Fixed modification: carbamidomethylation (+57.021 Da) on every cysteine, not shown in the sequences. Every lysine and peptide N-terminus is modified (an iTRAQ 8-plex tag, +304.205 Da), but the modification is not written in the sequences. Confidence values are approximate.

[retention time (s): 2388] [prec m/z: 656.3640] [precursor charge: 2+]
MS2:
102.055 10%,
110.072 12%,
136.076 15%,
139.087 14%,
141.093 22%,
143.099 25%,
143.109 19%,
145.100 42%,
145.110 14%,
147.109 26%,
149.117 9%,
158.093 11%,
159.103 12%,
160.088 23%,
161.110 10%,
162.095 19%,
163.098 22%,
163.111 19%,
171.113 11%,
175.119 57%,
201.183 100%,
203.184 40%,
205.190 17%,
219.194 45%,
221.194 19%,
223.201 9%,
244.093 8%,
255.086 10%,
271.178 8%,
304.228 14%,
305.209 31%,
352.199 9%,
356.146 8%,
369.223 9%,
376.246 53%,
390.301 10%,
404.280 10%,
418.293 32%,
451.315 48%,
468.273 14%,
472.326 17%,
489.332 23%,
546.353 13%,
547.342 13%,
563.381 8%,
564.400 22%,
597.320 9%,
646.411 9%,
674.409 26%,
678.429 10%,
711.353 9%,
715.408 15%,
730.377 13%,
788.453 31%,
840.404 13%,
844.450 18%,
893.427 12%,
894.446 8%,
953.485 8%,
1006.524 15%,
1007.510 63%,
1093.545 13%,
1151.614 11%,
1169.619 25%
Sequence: YENELALR (99%)
Modified residues: only the fixed ones
Theoretical neutral mass: 1310.7137 Da
Ions assigned: y1 = 175.119 | y4 = 472.326 | y6 = 715.408 | y7 = 844.450 | b1 = 468.273 | b2 = 597.320 | b3 = 711.353 | b4 = 840.404 | b5 = 953.485 | y1-NH3 = 158.093 | y2-NH3 = 271.178 | b6-H2O = 1006.524 | b6-NH3 = 1007.510 | Imm-E = 102.055 | Imm-Y = 136.076

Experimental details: The sample was prepared from Homo sapiens. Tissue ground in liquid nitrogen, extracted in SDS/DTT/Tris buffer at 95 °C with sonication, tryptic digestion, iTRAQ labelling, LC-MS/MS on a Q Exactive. Recorded for this sample: material: uterosacral ligament connective tissue. Cleaved with trypsin. Acquired on Q Exactive.